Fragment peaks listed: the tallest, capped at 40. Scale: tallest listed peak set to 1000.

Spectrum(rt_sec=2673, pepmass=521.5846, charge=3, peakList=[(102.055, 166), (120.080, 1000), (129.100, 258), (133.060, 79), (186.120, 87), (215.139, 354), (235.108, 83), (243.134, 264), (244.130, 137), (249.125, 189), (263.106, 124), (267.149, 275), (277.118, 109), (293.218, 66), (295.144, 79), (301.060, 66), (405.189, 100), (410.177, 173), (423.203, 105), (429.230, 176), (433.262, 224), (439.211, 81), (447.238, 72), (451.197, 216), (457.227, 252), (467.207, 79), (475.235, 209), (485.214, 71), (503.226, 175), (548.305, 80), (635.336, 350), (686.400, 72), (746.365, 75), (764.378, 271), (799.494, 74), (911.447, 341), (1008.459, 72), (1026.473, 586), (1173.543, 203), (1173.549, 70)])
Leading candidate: IEFFDFESDTGKK
Match probability: 99%
Modified residues: none | Precursor mass error: +1.2 ppm | Backbone bonds with an ion: 7 of 12 | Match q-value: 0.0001 | Precursor neutral mass: 1561.732 Da | Order not fixed by the main ion series: I1-E2, D9-K13
Peak labels: 120.08 -> imm. F, 1026.47 -> y9, 215.14 -> a2, 635.34 -> y6, 911.45 -> y8, 267.15 -> internal FF-CO, 764.38 -> y7, 243.13 -> b2, 1173.54 -> y10, 249.13 -> internal EF-CO, 102.06 -> imm. E, 277.12 -> internal EF, 548.31 -> y5, 295.14 -> internal FF, 746.37 -> y7-H2O, 1008.46 -> y9-H2O

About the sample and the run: Digestion enzyme: trypsin.